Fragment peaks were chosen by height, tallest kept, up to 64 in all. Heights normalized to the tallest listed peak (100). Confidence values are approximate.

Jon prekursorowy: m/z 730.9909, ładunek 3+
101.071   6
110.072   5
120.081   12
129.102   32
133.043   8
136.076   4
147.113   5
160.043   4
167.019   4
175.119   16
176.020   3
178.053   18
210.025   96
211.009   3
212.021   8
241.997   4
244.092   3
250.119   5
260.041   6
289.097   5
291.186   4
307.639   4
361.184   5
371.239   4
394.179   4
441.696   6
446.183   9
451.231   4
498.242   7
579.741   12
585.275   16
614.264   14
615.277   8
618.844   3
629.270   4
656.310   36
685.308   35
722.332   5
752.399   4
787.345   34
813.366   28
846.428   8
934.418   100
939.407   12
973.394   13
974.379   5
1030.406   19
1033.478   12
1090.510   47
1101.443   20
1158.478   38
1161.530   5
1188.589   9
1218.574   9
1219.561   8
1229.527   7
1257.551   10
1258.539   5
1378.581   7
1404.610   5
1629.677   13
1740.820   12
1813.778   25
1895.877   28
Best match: REC(cam)PAAQC(cam)GAGVFMASHADR 99%
Molecular formula: C88H139N31O29S3; Explained intensity: 63%; Bonds covered: 15 of 19; Protein: Ribosomal protein s27a, putative (ACA1_184040, L8H9Q4); Residues: 119-138; Precursor neutral mass: 2189.951 Da; Residues the ladder does not order: R1-C3, P4-A5, A18-D19
Fragment assignments: 101.071 -> Imm-Q, 110.072 -> Imm-H, 120.081 -> Imm-F, 133.043 -> Imm-C(cam), 175.119 -> y1, 289.097 -> QC(cam) internal, 307.639 -> b5²⁺, 361.184 -> y3, 394.179 -> y7²⁺, 446.183 -> b3, 498.242 -> y4, 579.741 -> b11²⁺, 585.275 -> y5, 614.264 -> b5, 629.270 -> b12²⁺, 656.310 -> y6, 685.308 -> b6, 787.345 -> y7, 813.366 -> b7, 934.418 -> y8, 973.394 -> b8, 1030.406 -> b9, 1033.478 -> y9, 1090.510 -> y10, 1101.443 -> b10, 1158.478 -> b11, 1161.530 -> y11, 1218.574 -> y12, 1257.551 -> b12, 1378.581 -> y13, 1404.610 -> b13, 1813.778 -> b17-NH3

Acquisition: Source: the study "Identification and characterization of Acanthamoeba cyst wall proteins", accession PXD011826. In terms of species, the sample is from Acanthamoeba castellanii str. Neff. The peptides come from proteins digested with trypsin.